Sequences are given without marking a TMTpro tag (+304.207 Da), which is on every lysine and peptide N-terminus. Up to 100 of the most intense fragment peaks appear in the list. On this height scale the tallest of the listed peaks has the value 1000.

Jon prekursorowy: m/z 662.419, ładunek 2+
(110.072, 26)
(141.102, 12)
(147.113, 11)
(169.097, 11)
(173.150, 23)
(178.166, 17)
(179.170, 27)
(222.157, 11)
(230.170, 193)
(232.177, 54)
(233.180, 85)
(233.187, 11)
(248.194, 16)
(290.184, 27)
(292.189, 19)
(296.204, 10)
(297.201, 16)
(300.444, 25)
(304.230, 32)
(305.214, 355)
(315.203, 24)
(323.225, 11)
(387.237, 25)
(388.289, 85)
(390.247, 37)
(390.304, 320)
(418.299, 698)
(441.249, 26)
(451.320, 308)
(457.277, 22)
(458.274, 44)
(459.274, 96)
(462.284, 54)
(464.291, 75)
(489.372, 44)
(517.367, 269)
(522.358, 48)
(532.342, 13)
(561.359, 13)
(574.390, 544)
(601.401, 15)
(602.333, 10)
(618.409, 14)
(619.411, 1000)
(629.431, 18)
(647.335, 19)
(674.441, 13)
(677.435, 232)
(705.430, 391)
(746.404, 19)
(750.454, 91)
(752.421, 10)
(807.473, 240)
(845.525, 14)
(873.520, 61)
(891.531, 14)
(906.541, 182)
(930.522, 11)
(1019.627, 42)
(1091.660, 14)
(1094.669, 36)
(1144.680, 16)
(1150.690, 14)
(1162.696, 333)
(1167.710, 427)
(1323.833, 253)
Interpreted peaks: 451.320 y1, 522.358 y2, 619.411 y3, 750.454 y4, 807.473 y5, 906.541 y6, 418.299 b1, 517.367 b2, 574.390 b3, 705.430 b4, 873.520 b6, 601.401 y3-H2O, 390.304 a1, 489.372 a2, 677.435 a4, 845.525 a6, 1323.833 parent, 141.102 int PA-CO, 169.097 int PA, 305.214 whole tag
Leading candidate: LVGMPAK (prob. 0.99)
Calculated mass: 1322.8241 Da | Explained intensity: 70% | Bonds covered: 6 of 6 | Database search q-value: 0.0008 | From protein: Stress-70 protein, mitochondrial (HSPA9, P38646) | Taxon: Homo sapiens | Observed mass: 1322.823 Da

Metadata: The sample comes from Homo sapiens. Protein cleavage by trypsin. MS/MS acquired on Q Exactive HF-X. These are deconvoluted peaks, so an ion of higher charge, the precursor included, can appear at its 1+ m/z.